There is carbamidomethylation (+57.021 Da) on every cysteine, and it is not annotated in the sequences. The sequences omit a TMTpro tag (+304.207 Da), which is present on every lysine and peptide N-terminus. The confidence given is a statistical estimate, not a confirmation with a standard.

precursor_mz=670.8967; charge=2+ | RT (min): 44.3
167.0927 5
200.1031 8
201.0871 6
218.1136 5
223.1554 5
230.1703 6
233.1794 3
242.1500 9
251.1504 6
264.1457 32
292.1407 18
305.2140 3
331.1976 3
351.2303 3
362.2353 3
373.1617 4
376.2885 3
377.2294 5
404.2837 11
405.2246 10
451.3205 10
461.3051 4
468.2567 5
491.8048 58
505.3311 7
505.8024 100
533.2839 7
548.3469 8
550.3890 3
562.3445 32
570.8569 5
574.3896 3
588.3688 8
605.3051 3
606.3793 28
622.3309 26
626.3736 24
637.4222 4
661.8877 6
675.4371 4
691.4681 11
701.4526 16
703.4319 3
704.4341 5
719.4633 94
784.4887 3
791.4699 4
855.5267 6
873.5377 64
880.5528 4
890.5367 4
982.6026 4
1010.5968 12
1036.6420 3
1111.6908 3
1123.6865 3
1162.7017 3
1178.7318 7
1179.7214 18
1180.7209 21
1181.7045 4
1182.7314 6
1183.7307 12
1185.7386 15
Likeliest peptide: VTTLPGHIQA
Match confidence: 0.99
Could also be: none
PTMs: only the fixed ones
Elemental formula: C54[13C]7H102N14[15N]2O17
Monoisotopic mass: 1339.7784 Da
Precursor error: +0.3 ppm
Share of listed intensity explained: 67%
Organism: Mus musculus
Neutral mass: 1339.779 Da
Termini: one end was not made by the enzyme
Residues the ladder does not order: P5-G6
Fragment matches: [(218.1136, "y(2)"), (331.1976, "y(3)"), (468.2567, "y(4)"), (622.3309, "y(6)"), (404.2837, "b(1)"), (505.3311, "b(2)"), (606.3793, "b(3)"), (719.4633, "b(4)"), (873.5377, "b(6)"), (1010.5968, "b(7)"), (505.8024, "b(7)++"), (1123.6865, "b(8)"), (562.3445, "b(8)++"), (626.3736, "b(9)++"), (200.1031, "y(2)-H2O"), (201.0871, "y(2)-NH3"), (605.3051, "y(6)-NH3"), (588.3688, "b(3)-H2O"), (701.4526, "b(4)-H2O"), (855.5267, "b(6)-H2O"), (376.2885, "a(1)"), (691.4681, "a(4)"), (982.6026, "a(7)"), (661.8877, "parent-H2O++"), (223.1554, "internal HI-CO"), (242.1500, "internal IQ"), (251.1504, "internal HI"), (292.1407, "internal PGH"), (405.2246, "internal LPGH"), (533.2839, "internal PGHIQ"), (305.2140, "tag ion")]

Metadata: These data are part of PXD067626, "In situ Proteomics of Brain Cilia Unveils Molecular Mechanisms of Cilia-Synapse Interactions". Sample: Mus musculus. Sample conditions: extract: streptavidin-enriched biotinylated proteins; fraction: fraction 7. For digestion, trypsin was used. The fragmentation method was HCD.